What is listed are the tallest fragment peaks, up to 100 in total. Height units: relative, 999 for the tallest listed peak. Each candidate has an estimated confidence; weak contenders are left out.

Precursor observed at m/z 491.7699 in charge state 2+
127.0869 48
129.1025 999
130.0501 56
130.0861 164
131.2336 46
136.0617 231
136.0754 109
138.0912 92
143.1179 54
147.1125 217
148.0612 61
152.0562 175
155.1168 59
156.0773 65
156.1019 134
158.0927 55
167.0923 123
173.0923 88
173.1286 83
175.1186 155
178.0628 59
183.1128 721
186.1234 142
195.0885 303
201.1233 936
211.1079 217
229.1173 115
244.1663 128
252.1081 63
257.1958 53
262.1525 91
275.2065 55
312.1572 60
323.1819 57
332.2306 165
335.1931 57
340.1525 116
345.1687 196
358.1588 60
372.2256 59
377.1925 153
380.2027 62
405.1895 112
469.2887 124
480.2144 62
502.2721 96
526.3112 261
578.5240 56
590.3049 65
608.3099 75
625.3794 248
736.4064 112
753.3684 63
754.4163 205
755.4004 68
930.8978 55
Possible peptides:
#1 EVEVGHGKK [0.99]
Mods: none | Molecular formula: C42H71N13O14 | Precursor error: +0.9 ppm | Precursor neutral mass: 981.525 Da | Order taken from the database: E1-V2
Explained peaks: y1-H2O 129.1025, a2 201.1233, y5 526.3112, y6 625.3794, b2-H2O 211.1079, y1 147.1125, y7 754.4163, y3 332.2306, y1-NH3 130.0861, y4 469.2887, b3-H2O 340.1525, b2 229.1173, y7-H2O 736.4064, GHG internal 252.1081, GHGK internal 380.2027, b3 358.1588, HGK internal 323.1819, y2 275.2065, y2-H2O 257.1958

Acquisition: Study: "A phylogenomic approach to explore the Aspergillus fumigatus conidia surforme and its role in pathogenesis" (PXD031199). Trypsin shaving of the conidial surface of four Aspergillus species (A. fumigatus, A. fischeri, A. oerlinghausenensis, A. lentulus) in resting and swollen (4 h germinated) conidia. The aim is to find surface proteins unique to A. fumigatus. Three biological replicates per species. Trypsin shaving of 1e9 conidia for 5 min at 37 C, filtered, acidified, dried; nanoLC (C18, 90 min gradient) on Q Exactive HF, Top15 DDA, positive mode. Cleaved with trypsin. Source instrument: Q Exactive HF.